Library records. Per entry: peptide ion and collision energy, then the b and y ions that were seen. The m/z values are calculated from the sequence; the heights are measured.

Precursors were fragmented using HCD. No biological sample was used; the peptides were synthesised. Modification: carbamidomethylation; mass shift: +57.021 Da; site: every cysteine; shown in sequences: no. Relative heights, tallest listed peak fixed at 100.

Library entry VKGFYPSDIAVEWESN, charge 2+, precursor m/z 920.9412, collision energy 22
133.061 19 y1
220.093 78 y2
228.171 11 b2
285.192 1 b3
349.135 46 y3
432.261 15 b4
535.215 61 y4
539.782 2 b10++
589.316 4 b11++
595.324 93 b5
653.838 15 b12++
664.257 65 y5
692.377 4 b6
746.877 31 b13++
763.326 20 y6
779.409 7 b7
811.398 73 b14++
834.363 32 y7
854.914 53 b15++
894.436 18 b8
947.447 10 y8
1007.520 49 b9
1062.474 2 y9
1078.557 36 b10
1149.506 2 y10
1177.625 100 b11
1246.559 64 y11
1306.668 80 b12
1409.622 12 y12
1492.747 36 b13
1613.712 5 y14
1621.790 29 b14
1708.822 2 b15

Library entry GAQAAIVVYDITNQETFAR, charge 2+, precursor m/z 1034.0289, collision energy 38
129.066 23 b2
175.119 46 y1
246.156 15 y2
257.124 62 b3
328.162 58 b4
393.224 15 y3
399.199 100 b5
494.272 41 y4
512.283 36 b6
611.351 16 b7
623.315 11 y5
751.373 13 y6
865.416 27 y7
966.464 39 y8
1079.548 91 y9
1194.575 54 y10
1357.638 80 y11
1456.707 72 y12
1555.775 50 y13
1668.859 12 y14

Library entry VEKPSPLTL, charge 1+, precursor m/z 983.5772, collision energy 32
229.118 5 b2
233.150 16 y2
443.286 84 y4
454.266 7 b4
530.318 11 y5
541.298 27 b5
627.371 100 y6
751.435 16 b7
755.466 44 y7
852.483 12 b8

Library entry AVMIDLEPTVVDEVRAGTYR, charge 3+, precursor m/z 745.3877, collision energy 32
171.113 23 b2
175.119 4 y1
302.153 22 b3
411.733 2 y7++
415.237 2 b4
476.254 14 y8++
530.264 4 b5
567.289 2 y5
583.302 1 y10++
632.836 2 y11++
683.360 3 y12++
723.390 7 y6
731.886 100 y13++
796.407 30 y14++
822.458 2 y7
852.949 51 y15++
910.463 78 y16++
951.501 3 y8
967.005 38 y17++
1032.525 20 y18++

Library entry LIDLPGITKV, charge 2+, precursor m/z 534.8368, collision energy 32
118.086 2 y1
227.175 28 b2
246.181 10 y2
307.697 3 y6++
342.202 69 b3
347.229 17 y3
364.239 1 y7++
455.286 2 b4
460.313 2 y4
517.334 6 y5
609.361 2 b6
614.387 100 y6
727.471 20 y7
842.498 92 y8
955.582 13 y9

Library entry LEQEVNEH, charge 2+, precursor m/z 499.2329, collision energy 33
156.077 100 y1
243.134 57 b2
249.619 3 y4++
285.119 26 y2
371.193 10 b3
378.170 2 y6++
399.162 78 y3
498.231 56 y4
500.235 4 b4
627.273 42 y5
755.332 35 y6
884.374 25 y7